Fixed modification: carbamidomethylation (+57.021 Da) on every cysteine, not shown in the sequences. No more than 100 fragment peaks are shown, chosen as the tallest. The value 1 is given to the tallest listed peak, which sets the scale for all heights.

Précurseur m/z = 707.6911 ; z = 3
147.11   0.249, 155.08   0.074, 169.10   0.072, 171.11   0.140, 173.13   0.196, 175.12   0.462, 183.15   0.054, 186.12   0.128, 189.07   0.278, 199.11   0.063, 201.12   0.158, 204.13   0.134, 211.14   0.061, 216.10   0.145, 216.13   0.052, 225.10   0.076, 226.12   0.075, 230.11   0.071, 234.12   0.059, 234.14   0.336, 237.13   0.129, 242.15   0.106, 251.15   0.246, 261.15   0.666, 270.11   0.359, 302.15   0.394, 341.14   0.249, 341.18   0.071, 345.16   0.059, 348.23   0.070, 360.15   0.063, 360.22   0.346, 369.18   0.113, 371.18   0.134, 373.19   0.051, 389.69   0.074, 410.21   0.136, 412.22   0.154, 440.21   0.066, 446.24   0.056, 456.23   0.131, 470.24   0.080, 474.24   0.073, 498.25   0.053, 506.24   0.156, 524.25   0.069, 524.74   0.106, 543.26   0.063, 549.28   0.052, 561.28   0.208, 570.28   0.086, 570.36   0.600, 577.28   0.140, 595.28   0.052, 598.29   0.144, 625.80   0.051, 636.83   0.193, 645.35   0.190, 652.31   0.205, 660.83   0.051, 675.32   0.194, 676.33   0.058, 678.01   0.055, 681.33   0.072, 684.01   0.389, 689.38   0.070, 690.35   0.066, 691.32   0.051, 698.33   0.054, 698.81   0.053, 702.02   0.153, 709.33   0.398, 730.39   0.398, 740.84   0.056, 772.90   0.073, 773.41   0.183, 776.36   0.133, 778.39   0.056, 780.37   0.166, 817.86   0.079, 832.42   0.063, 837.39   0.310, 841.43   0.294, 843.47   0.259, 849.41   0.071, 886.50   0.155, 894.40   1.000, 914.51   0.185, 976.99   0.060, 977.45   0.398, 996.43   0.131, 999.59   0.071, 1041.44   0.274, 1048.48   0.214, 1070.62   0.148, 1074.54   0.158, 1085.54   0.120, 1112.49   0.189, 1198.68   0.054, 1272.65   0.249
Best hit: APGDVHSGKPTCALCPLVGGK (confidence 99%)
Monoisotopic mass: 2120.0507 Da
Precursor error: +0.4 ppm
Explained intensity: 41%
Bonds covered: 16 of 20
Order not shown by the fragments: S7-K9, P10-T11, P16-L17
Interpreted peaks:
mz,ion
147.11,y1
169.10,b2
186.12,y2-H2O
204.13,y2
226.12,b3
261.15,y3
270.11,int PGD
341.14,b4
345.16,int CAL
360.22,y4
369.18,int PGDV
371.18,int LCP
410.21,int HSGK
412.22,a5
440.21,b5
470.24,int CPLV
506.24,int PGDVH
543.26,int PTCAL
570.36,y6
577.28,b6
595.28,b12-H2O(2+)
636.83,y12(2+)
684.01,y20(3+)
702.02,parent-NH3(3+)
730.39,y7
772.90,y15(2+)
776.36,b15(2+)
832.42,y16-H2O(2+)
841.43,y16(2+)
843.47,y8
849.41,b9
914.51,y9
976.99,y19(2+)
1074.54,y10
1272.65,y12

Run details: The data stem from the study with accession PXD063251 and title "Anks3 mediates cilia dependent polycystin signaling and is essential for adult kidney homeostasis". The sample derives from Mus musculus. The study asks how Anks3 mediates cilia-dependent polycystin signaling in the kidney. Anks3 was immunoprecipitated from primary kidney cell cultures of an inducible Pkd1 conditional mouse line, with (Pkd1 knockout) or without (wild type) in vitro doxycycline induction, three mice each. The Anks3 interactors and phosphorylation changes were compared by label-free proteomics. Recorded for this sample: strain: Pkd1 flox/flox; Pax8rtTA; TetOCre; material: primary kidney cell culture; extract: anti-Anks3 immunoprecipitate, 75 kDa gel band. The protease used was trypsin. The instrument in this experiment was Q Exactive Plus.